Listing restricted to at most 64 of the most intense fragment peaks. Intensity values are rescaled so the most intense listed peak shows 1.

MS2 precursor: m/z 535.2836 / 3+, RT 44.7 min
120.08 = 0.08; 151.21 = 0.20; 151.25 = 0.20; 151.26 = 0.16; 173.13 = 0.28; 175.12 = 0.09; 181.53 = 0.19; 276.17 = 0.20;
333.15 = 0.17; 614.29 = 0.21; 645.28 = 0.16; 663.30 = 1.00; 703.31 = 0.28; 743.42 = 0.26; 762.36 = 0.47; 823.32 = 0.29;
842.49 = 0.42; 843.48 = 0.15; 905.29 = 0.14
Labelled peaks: 175.12 (y1 +R); 276.17 (y2 +T); 663.30 (y5 +EEE); 762.36 (y6 +V); 743.42 (b7); 842.49 (b8 +V); 645.28 (y5-18)
Likeliest peptide: IAKLMADVVEEETR [good, 90%]
Formula: C68H118N18O24S
Monoisotopic mass: 1602.8287 Da
Error: +0.2 ppm
Intensity explained: 53%
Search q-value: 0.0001
Protein: mRNA-decapping enzyme 1A (DCP1A, Q9NPI6)
Protein's organism: Homo sapiens
Observed mass: 1602.829 Da
Order not shown by the fragments: I1-D7

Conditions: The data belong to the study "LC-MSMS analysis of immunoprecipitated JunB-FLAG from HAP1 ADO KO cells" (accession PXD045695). The sample material stems from Homo sapiens. Experimental condition: strain: HAP1; material: cells; genotype: ADO knockout, transfected with JUNB-FLAG plasmid; health: chronic myelogenous leukemia derived cell line; treatment: non-targeting control siRNA; dose: 25 nM siRNA; medium: IMDM; extract: JUNB-FLAG immunoprecipitation (Flag-Trap), Arg-C digest. Tandem mass spectra were obtained on Orbitrap Eclipse by means of HCD fragmentation.